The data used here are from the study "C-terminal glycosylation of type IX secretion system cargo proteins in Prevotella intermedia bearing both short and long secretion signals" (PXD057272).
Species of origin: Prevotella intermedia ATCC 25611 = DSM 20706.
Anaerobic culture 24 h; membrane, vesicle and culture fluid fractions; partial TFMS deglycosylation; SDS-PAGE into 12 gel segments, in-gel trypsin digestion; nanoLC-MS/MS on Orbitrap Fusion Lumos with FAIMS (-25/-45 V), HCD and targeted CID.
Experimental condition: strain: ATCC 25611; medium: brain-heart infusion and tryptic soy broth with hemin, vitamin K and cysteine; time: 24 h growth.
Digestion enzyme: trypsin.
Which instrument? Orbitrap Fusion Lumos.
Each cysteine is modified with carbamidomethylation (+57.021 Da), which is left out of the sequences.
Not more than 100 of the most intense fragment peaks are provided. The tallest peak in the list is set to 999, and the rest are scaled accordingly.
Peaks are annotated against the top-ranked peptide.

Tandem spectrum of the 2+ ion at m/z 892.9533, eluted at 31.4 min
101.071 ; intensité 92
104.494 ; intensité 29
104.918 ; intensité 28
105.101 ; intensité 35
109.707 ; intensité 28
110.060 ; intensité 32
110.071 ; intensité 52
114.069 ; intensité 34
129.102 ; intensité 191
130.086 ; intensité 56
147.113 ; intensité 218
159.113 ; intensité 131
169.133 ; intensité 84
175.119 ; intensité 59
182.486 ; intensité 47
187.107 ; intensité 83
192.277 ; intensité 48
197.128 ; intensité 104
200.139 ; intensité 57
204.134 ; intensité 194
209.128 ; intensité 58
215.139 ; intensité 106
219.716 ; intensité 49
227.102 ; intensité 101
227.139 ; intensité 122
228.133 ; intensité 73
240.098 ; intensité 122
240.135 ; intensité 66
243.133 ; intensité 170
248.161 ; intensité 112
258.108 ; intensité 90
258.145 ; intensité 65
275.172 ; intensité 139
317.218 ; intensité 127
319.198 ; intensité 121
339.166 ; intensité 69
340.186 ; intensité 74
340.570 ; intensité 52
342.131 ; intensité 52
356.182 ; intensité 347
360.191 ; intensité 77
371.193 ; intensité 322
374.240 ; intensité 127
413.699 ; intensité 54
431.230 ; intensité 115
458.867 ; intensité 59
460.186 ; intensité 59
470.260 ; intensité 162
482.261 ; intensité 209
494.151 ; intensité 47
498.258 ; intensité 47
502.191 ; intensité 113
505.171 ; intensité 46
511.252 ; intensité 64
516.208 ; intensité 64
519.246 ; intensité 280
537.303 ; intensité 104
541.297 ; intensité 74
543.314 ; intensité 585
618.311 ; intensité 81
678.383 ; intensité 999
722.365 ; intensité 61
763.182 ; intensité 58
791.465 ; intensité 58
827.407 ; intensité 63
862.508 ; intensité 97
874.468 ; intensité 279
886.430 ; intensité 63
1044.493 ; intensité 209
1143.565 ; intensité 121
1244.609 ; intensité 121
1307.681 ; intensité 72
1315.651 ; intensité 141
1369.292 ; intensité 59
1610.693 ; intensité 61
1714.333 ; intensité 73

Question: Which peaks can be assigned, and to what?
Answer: 543.31 -> y5; 371.19 -> b3; 147.11 -> y1; 1044.49 -> y10; 204.13 -> y2; 129.10 -> y1-H2O; 243.13 -> b2; 470.26 -> b4; 1315.65 -> y13; 317.22 -> y3; 1143.57 -> y11; 1244.61 -> y12; 215.14 -> a2; 101.07 -> imm. Q; 187.11 -> y2-NH3; 541.30 -> b5; 340.19 -> internal PEI; 240.14 -> internal VSA-H2O; 258.15 -> internal VSA; 827.41 -> y16-H2O^2; 886.43 -> y8; 130.09 -> y1-NH3; 342.13 -> internal DPE

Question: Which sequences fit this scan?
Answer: IEQVATVSANNDPEIGK
Conf.: near certain, 99%